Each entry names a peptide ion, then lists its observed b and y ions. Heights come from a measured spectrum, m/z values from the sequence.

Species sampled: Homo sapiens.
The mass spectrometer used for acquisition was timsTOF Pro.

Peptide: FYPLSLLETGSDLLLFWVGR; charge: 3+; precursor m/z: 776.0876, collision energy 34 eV
445.766	100 <y7++>
517.288	58 <y4+>
664.357	97 <y5+>
777.441	77 <y6+>
890.525	35 <y7+>
963.519	48 <b8+>

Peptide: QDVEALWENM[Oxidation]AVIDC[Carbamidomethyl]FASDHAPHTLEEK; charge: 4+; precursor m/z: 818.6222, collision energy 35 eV
244.093	58 <b2+>
276.155	52 <y2+>
343.161	52 <b3+>
405.198	58 <y3+>
472.204	77 <b4+>
518.282	6 <y4+>
531.272	6 <y9++>
543.241	59 <b5+>
588.786	67 <y10++>
619.330	65 <y5+>
656.325	31 <b6+>
667.820	49 <y12++>
821.370	64 <y14++>
842.404	41 <b7+>
853.441	54 <y7+>
878.883	89 <y15++>
924.479	55 <y8+>
935.425	36 <y16++>
971.447	6 <b8+>
984.960	52 <y17++>
1020.478	61 <y18++>
1085.490	51 <b9+>
1093.996	52 <y19++>
1151.017	100 <y20++>
1215.539	40 <y21++>
1303.562	6 <b11+>

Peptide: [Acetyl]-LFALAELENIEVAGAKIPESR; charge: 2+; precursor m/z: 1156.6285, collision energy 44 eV
687.371	31 <b6+>
857.484	25 <y8+>
929.498	17 <b8+>
1043.541	22 <b9+>
1156.625	100 <b10+>
1156.632	16 <y11+>

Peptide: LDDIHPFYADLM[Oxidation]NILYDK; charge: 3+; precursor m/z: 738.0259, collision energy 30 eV
229.118	58 <b2+>
425.203	75 <y3+>
456.728	85 <y7++>
457.229	83 <b4+>
536.759	100 <b9++>
538.287	91 <y4+>
570.784	70 <y9++>
594.272	90 <b10++>
594.288	28 <b5+>
606.302	49 <y10++>
650.814	45 <b11++>
651.371	70 <y5+>
724.332	85 <b12++>
765.414	39 <y6+>
781.353	42 <b13++>
837.895	75 <b14++>
838.409	75 <b7+>
878.424	33 <y14++>
894.437	46 <b15++>
912.450	32 <y7+>
992.480	39 <y16++>
1001.473	48 <b8+>
1049.993	46 <y17++>
1072.510	51 <b9+>
1140.561	28 <y9+>
1187.537	89 <b10+>
1211.598	60 <y10+>
1300.621	52 <b11+>

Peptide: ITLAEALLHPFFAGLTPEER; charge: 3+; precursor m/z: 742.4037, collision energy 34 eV
215.139	50 <b2+>
304.162	23 <y2+>
316.156	73 <y5++>
399.260	33 <b4+>
528.303	26 <b5+>
530.257	100 <y4+>
530.313	46 <b10++>
603.848	28 <b11++>
631.305	52 <y5+>
632.322	43 <y11++>
700.852	36 <y12++>
712.424	39 <b7+>
741.411	37 <b14++>
744.389	9 <y6+>
757.394	42 <y13++>
801.410	26 <y7+>
813.936	33 <y14++>
848.477	21 <b16++>
849.454	42 <y15++>
872.447	33 <y8+>
913.975	36 <y16++>
949.494	38 <y17++>
962.567	31 <b9+>
1006.036	39 <y18++>
1056.560	4 <y19++>
1059.620	20 <b10+>
1166.584	40 <y10+>
1263.637	33 <y11+>
1400.696	31 <y12+>

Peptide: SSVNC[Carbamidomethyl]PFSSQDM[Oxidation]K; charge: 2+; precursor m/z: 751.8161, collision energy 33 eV
274.140	36 <b3+>
294.148	44 <y2+>
388.183	61 <b4+>
409.175	50 <y3+>
537.234	33 <y4+>
548.213	100 <b5+>
624.266	15 <y5+>
645.266	39 <b6+>
711.298	44 <y6+>
792.334	39 <b7+>
858.366	20 <y7+>
879.367	19 <b8+>
955.419	42 <y8+>
966.399	13 <b9+>
1115.450	20 <y9+>
1209.484	22 <b11+>
1229.493	34 <y10+>

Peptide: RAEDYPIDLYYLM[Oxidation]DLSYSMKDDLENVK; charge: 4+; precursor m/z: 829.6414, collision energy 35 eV
357.188	32 <b3+>
472.215	35 <b4+>
602.351	7 <y5+>
618.798	76 <b10++>
635.278	73 <b5+>
700.330	68 <b11++>
756.872	74 <b12++>
828.893	95 <y14++>
832.405	59 <y7+>
845.415	46 <b7+>
902.411	81 <y15++>
958.953	100 <y16++>
960.442	46 <b8+>
1040.484	37 <y17++>
1073.526	36 <b9+>

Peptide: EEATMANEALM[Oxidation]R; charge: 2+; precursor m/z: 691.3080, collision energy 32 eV
259.092	39 <b2+>
431.177	20 <b4+>
435.238	48 <y3+>
506.276	100 <y4+>
562.218	41 <b5+>
635.318	34 <y5+>
749.361	41 <y6+>
820.398	88 <y7+>
951.439	34 <y8+>
1052.486	28 <y9+>
1123.523	32 <y10+>

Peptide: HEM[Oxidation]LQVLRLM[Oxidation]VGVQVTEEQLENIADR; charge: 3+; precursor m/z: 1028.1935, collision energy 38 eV
544.273	76 <y9++>
588.310	45 <y5+>
830.437	41 <y7+>
900.460	42 <y16++>
958.495	95 <y8+>
1030.520	100 <y18++>
1063.043	70 <b18++>
1165.113	53 <y20++>
1317.628	73 <y11+>

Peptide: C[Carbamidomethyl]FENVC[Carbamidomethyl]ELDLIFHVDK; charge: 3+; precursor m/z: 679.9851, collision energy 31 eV
308.106	29 <b2+>
361.208	56 <y3+>
498.267	45 <y4+>
551.192	98 <b4+>
614.832	59 <y10++>
645.336	77 <y5+>
650.260	100 <b5+>
694.848	43 <y11++>
758.420	71 <y6+>
810.291	46 <b6+>
839.374	80 <b13++>
865.925	49 <y14++>
871.504	38 <y7+>
939.459	53 <y15++>
986.531	33 <y8+>
1099.615	38 <y9+>
1228.657	32 <y10+>
1388.688	62 <y11+>

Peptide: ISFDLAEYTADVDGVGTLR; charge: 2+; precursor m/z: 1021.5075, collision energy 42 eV
348.192	33 <b3+>
389.251	22 <y3+>
446.272	30 <y4+>
463.219	30 <b4+>
545.341	40 <y5+>
576.303	34 <b5+>
602.362	44 <y6+>
647.340	20 <b6+>
717.389	100 <y7+>
776.383	58 <b7+>
816.457	23 <y8+>
931.484	26 <y9+>
939.446	29 <b8+>
1002.521	35 <y10+>
1040.494	18 <b9+>
1103.569	29 <y11+>
1226.558	23 <b11+>
1266.632	4 <y12+>
1466.712	27 <y14+>
1579.796	4 <y15+>

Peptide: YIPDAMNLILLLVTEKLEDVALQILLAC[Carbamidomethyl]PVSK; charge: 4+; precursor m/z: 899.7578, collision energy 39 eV
277.155	12 <b2+>
333.213	63 <y3+>
374.207	47 <b3+>
430.266	54 <y4+>
444.255	60 <y8++>
500.797	71 <y9++>
560.271	48 <b5+>
564.826	40 <y10++>
590.297	26 <y5+>
621.368	42 <y11++>
661.334	58 <y6+>
774.418	100 <y7+>
805.355	35 <b7+>
887.502	91 <y8+>
1000.586	29 <y9+>
1031.523	22 <b9+>
1064.090	31 <y19++>
1093.095	27 <b19++>
1113.624	6 <y20++>
1128.645	17 <y10+>
1178.148	31 <b21++>
1226.708	73 <y22++>
1257.691	26 <b11+>
1370.775	12 <b12+>